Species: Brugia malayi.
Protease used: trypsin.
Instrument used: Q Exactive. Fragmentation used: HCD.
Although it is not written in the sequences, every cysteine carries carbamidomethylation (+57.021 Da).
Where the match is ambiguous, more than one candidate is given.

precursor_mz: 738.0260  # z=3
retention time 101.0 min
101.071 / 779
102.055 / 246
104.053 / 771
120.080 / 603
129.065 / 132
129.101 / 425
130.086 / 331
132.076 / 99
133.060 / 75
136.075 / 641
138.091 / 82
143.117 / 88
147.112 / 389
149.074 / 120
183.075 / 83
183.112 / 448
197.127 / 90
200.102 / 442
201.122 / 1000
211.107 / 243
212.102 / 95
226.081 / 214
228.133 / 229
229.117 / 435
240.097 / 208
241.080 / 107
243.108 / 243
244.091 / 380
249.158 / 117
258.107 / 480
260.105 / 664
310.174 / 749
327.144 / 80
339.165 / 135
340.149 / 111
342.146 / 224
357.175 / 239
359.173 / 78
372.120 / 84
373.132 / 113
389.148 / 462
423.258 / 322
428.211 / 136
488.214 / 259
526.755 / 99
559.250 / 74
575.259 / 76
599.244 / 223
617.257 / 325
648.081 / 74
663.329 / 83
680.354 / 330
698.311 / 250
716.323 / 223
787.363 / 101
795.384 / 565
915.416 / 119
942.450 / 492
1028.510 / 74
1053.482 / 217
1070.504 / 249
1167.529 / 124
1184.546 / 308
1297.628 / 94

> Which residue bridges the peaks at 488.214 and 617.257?
The gap comes to 129.043. The residue that fits is glutamate (E), residue mass 129.043.

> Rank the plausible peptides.
EVMQEVAQLNQFDQELYK [firm]

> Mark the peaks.
a2 = 201.122, Imm-Q = 101.071, Imm-M = 104.053, y2 = 310.174, int MQ = 260.105, Imm-Y = 136.075, Imm-F = 120.080, y6 = 795.384, y7 = 942.450, int QE = 258.107, int MQE = 389.148, int AQ = 200.102, b2 = 229.117, y1-18 = 129.101, y1 = 147.112, int DQ = 244.091, y1-17 = 130.086, y5 = 680.354, b5 = 617.257, y3 = 423.258, y9 = 1184.546, b4 = 488.214, b6-18 = 698.311, y8 = 1070.504, a1 = 102.055, b2-18 = 211.107, int NQ = 243.108, int QEV = 357.175, int LN = 228.133, b3-18 = 342.146, b6 = 716.323, b5-18 = 599.244, y8-17 = 1053.482, int QE-18 = 240.097, int QEVA = 428.211, int QEV-18 = 339.165, y9-17 = 1167.529, b8 = 915.416, int DQE = 373.132, b7 = 787.363, y8-18^2 = 526.755, y10 = 1297.628, y5-17 = 663.329, int VMQ = 359.173, b9 = 1028.510

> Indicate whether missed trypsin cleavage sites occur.
Missed cleavages: none.

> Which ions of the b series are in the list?
b2, b4, b5, b6, b7, b8 and b9.

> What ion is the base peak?
Ion: a2. m/z: 201.122. Corresponds to the first 2 residues (EV), charge 1+, minus CO.